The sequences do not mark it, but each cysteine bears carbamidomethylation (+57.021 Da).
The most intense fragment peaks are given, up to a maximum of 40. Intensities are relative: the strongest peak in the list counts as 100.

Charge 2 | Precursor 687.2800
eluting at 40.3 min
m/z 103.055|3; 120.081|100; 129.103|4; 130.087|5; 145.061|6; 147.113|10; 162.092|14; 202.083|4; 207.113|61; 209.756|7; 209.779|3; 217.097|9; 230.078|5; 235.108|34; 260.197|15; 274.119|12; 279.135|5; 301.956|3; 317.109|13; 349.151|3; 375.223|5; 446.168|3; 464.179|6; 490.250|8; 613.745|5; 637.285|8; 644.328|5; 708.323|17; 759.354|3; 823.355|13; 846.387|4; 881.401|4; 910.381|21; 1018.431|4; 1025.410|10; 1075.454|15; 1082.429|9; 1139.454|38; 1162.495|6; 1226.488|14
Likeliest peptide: FSGGDSDAM[Oxidation]DDLK, 0.99
PTMs: oxidation on M9
Precursor error: +0.1 ppm
Neutral mass: 1372.545 Da
Ion assignments: 120.081 = F immonium, 129.103 = y1-18, 130.087 = y1-17, 145.061 = int. SG, 147.113 = y1, 202.083 = int. SGG, 207.113 = a2, 217.097 = b2-18, 230.078 = int. GGD, 235.108 = b2, 260.197 = y2, 274.119 = b3-18, 317.109 = int. SGGD, 349.151 = b4, 375.223 = y3, 446.168 = b5-18, 464.179 = b5, 490.250 = y4, 613.745 = y12^2, 637.285 = y5, 644.328 = y6-64, 708.323 = y6, 759.354 = y7-64, 823.355 = y7, 846.387 = y8-64, 910.381 = y8, 1018.431 = y10-64, 1025.410 = y9, 1075.454 = y11-64, 1082.429 = y10, 1139.454 = y11, 1226.488 = y12

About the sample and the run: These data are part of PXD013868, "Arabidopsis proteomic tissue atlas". The sample material stems from Arabidopsis thaliana. The sample was digested using trypsin. Setup: Q Exactive HF, HCD.